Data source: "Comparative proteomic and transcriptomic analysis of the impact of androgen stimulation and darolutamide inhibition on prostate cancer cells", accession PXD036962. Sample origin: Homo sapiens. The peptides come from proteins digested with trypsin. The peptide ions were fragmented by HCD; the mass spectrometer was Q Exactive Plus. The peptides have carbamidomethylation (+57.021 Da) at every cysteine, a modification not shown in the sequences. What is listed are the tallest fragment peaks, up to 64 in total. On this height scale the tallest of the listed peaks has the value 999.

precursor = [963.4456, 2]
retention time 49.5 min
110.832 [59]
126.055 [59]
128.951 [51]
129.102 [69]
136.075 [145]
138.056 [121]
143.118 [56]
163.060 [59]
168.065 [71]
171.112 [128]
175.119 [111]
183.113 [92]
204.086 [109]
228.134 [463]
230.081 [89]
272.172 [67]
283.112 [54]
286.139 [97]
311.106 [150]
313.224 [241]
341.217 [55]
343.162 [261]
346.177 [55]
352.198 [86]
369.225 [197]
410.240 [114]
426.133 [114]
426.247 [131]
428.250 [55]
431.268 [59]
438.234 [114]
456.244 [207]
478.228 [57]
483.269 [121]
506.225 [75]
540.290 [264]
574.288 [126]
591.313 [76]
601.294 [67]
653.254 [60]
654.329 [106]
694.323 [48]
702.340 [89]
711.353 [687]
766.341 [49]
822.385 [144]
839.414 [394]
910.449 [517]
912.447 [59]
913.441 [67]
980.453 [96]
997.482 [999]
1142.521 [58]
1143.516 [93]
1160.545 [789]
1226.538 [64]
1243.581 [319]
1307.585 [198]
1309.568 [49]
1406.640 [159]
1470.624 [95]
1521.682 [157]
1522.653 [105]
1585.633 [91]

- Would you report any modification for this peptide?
  Yes (oxidation on M7).

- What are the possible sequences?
  LGGLDYM[Oxidation]YSAQGNGGGPPR
Chance of being right: 99%

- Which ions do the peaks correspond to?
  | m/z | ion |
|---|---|
| 136.075 | Y immonium |
| 143.118 | a2+ |
| 171.112 | b2+ |
| 175.119 | y1+ |
| 228.134 | b3+ |
| 272.172 | y2+ |
| 283.112 | internal YM[Oxidation]-CO |
| 286.139 | internal GLD |
| 311.106 | internal YM[Oxidation] |
| 313.224 | a4+ |
| 341.217 | b4+ |
| 343.162 | internal GGLD |
| 352.198 | y3-NH3+ |
| 369.225 | y3+ |
| 426.133 | internal DYM[Oxidation] |
| 426.247 | y4+ |
| 428.250 | a5+ |
| 438.234 | b5-H2O+ |
| 456.244 | b5+ |
| 483.269 | y5+ |
| 540.290 | y6+ |
| 601.294 | b6-H2O+ |
| 654.329 | y7+ |
| 694.323 | y8-NH3+ |
| 711.353 | y8+ |
| 766.341 | b7+ |
| 822.385 | y9-NH3+ |
| 839.414 | y9+ |
| 910.449 | y10+ |
| 980.453 | y11-NH3+ |
| 997.482 | y11+ |
| 1143.516 | y12-NH3+ |
| 1160.545 | y12+ |
| 1243.581 | y13-CH4SO+ |
| 1307.585 | y13+ |
| 1406.640 | y14-CH4SO+ |

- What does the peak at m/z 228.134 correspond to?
  That peak, m/z 228.134, is b3+: the first 3 residues (LGG), charge 1+.

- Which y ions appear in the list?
  y1, y2, y3, y4, y5, y6, y7, y8, y9, y10, y11, y12 and y13.